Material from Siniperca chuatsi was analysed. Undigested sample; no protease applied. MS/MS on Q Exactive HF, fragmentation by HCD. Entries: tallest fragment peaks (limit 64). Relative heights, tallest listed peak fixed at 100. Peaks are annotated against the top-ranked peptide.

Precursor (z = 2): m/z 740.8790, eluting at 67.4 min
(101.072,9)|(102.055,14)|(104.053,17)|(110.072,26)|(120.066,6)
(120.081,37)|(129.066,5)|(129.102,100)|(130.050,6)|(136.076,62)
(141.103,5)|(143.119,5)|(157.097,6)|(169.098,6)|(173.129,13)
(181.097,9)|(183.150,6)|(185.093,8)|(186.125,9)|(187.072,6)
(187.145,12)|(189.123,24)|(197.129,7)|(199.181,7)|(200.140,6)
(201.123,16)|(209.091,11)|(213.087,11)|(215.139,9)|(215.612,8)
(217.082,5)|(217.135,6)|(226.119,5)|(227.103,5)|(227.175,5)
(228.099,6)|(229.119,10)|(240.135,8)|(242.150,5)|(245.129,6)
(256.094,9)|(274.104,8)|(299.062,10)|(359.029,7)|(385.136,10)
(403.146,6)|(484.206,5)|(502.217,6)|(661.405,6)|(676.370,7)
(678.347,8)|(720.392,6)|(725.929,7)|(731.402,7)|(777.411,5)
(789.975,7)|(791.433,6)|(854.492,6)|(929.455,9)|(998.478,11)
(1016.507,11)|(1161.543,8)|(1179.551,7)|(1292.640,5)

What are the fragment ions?
y2 +LG: 189.123
b3 +DGT: 274.104
b4 +E: 403.146
b5 +V: 502.217
b9: 929.455
b10 +S: 1016.507
b11 +Y: 1179.551
b12 +L: 1292.640
b3-18: 256.094
b4-18: 385.136
b5-18: 484.206
b10-18: 998.478
b11-18: 1161.543
imm(E): 102.055
imm(Y): 136.076

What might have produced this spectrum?
DGTEVADKISYLLG
Match probability: 0.99
Close rivals: none close

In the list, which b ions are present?
b3, b4, b5, b9, b10, b11 and b12.

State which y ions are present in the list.
y2.

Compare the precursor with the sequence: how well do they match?
The computed m/z is 740.8801; the error is therefore -1.5 ppm.

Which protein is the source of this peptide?
Fast skeletal muscle myosin heavy chain isoform 2 (G0YU49), residues 378 to 391; the same sequence is also encoded elsewhere (other genes: 5).